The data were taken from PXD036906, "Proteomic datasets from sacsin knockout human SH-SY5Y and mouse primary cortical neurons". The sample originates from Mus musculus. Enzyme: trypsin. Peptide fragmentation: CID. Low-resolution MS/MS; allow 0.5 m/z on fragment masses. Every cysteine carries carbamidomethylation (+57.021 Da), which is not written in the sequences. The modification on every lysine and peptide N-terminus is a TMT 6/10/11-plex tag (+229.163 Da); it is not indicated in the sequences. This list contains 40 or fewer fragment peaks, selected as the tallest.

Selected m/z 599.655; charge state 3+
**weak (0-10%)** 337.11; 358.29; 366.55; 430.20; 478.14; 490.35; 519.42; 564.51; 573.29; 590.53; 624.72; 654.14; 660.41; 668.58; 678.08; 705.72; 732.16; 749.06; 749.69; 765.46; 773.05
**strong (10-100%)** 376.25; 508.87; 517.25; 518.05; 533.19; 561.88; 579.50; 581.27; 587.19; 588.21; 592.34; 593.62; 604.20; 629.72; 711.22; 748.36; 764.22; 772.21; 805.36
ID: QFCVPGFQNNK
Estimated probability: 99%
Modifications: only the fixed ones | Molecular formula: C75[13C]8H127N19[15N]2O21S | Theoretical neutral mass: 1795.9445 Da | Explained intensity: 30% | Backbone bonds with an ion: 5 of 10 | Source protein: Choline transporter-like protein 2 (Slc44a2, Q8BY89) | Observed mass: 1795.943 Da
Assignments: y1 at 376.25, y2 at 490.35, y3 at 604.20, y7^2 at 517.25, b4 at 764.22, b7^2 at 533.19, parent-H2O^3 at 593.62